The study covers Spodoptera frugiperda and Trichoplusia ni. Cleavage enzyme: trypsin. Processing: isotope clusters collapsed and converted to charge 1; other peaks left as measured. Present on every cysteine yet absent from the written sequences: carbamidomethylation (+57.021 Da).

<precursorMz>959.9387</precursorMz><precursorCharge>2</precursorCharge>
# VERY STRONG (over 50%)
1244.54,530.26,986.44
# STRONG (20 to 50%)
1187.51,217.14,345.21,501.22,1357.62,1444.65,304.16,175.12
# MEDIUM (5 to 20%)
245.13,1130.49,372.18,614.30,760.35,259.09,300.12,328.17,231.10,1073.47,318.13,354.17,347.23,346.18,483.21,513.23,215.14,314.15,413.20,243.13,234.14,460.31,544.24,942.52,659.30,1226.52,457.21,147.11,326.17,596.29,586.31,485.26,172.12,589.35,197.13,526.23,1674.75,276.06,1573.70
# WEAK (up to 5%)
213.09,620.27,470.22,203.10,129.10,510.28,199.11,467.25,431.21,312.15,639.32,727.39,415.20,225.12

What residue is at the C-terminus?
The residue is arginine (R).

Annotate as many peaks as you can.
y1	175.12
internal LT-H2O	197.13
internal TE-CO	203.10
internal TE-H2O	213.09
internal LT	215.14
a2	217.14
internal TE	231.10
b2	245.13
internal EE	259.09
internal TES-H2O	300.12
y2	304.16
internal TES	318.13
b3-H2O	328.17
b3	346.18
y3-H2O	415.20
internal LTES	431.21
b4-H2O	457.21
y4-NH3	513.23
y4	530.26
b5-H2O	544.24
y5	659.30
y6	760.35
y8	986.44
y9	1073.47
y10	1130.49
y11	1187.51
y12-H2O	1226.52
y12	1244.54
y13	1357.62
y14	1444.65
y15	1573.70
y16	1674.75

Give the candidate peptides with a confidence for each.
MLTESLGGGSPETEPEER [very strong, 99%]

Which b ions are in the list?
b2 and b3.

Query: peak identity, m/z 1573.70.
Peak at m/z 1573.70, assigned y15: the last 15 residues (ESLGGGSPETEPEER), charge 1+.

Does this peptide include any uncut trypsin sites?
Missed sites: 0.